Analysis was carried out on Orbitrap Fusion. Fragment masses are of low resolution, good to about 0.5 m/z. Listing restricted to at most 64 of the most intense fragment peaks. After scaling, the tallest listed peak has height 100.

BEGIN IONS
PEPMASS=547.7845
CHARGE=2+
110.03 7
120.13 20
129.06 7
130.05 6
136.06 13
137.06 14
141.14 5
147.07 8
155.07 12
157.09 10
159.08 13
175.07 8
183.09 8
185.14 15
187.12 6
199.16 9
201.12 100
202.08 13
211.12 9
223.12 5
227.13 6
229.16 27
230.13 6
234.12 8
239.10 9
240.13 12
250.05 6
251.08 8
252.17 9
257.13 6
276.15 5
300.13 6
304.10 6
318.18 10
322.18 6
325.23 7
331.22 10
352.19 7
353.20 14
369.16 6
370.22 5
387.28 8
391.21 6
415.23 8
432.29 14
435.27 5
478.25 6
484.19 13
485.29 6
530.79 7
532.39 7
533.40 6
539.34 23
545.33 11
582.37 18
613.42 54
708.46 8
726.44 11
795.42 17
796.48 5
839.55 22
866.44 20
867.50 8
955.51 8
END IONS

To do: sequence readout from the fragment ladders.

The precursor has m/z 547.7845 and charge 2+, which gives a neutral mass of 1093.554 Da.

y series from the C-terminal end, starting value H2O + H+ (19.018):
y ion 155.07: +136.05 = a stretch that the mass alone does not identify
y ion 318.18: +163.11 = Y
y ion 432.29: +114.11 = N
y ion 545.33: +113.04 = L/I
y ion 708.46: +163.13 = Y
y ion 795.42: +86.96 = S
y ion 866.44: +71.02 = A
Spacing between the final y ion and MH+: 228.12 = a gap that fits D + L/I, or E + V, or M + P, or N + N (order open)

b series | from N-terminus | start H+ (1.007):
b2 229.16: +228.15 = a gap that fits D + L/I, or E + V, or M + P, or N + N (order open)
b3 300.13: +70.97 = A
b4 387.28: +87.15 = S

Reading, N- to C-terminus: [gap 228.15]ASYLNY[gap 136.05] (unresolved stretches are given as masses). L is written for L/I.

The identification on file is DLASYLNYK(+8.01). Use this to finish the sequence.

DL accounts for the 228.15 gap (calc. 228.111).
K(+8.01) accounts for the 136.05 gap (calc. 136.109).
Peptide mass: 1093.554 Da (calculated).

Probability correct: 0.99
Labelled peaks: imm(Y) (136.06), y1-H2O+ (137.06), y1+ (155.07), a2+ (201.12), b2-H2O+ (211.12), b2+ (229.16), b3+ (300.13), y2+ (318.18), b4-H2O+ (369.16), b4+ (387.28), y3-NH3+ (415.23), y3+ (432.29), b5-H2O+ (532.39), y4+ (545.33), y5+ (708.46), y6+ (795.42), y6+ isotope (796.48), y7+ (866.44), y7+ isotope (867.50)